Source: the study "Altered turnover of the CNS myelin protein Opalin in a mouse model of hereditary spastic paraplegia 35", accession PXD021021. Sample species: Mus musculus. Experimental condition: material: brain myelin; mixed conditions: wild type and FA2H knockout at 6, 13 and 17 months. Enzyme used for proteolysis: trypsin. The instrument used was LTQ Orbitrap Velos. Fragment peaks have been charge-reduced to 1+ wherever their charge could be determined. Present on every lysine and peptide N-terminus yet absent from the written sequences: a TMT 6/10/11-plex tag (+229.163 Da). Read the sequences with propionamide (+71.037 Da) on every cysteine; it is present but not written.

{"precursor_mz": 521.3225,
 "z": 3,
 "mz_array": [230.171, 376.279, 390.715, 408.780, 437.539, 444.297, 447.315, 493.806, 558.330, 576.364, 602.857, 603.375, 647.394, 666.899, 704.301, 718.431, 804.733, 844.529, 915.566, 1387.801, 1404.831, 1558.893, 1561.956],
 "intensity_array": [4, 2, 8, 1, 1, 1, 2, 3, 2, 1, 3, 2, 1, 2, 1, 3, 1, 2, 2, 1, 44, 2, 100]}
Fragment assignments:
376.279,y1+ +K
447.315,y2+ +A
576.364,y3+ +E
647.394,y4+ +A
718.431,y5+ +A
844.529,b3+ +QKE
915.566,b4+ +A
493.806,b5++ +A
558.330,b6++ +E
1561.956,parent+
230.171,whole tag
First choice: QKEAAEAK
Estimated confidence: 90%
Formula: C60[13C]12H123N14[15N]3O20; Share of listed intensity explained: 64%; Bond coverage: 5 of 7; Protein: MAP7 domain-containing protein 2 (Map7d2, A2AG50); Species: Mus musculus; Order not shown by the fragments: Q1-E3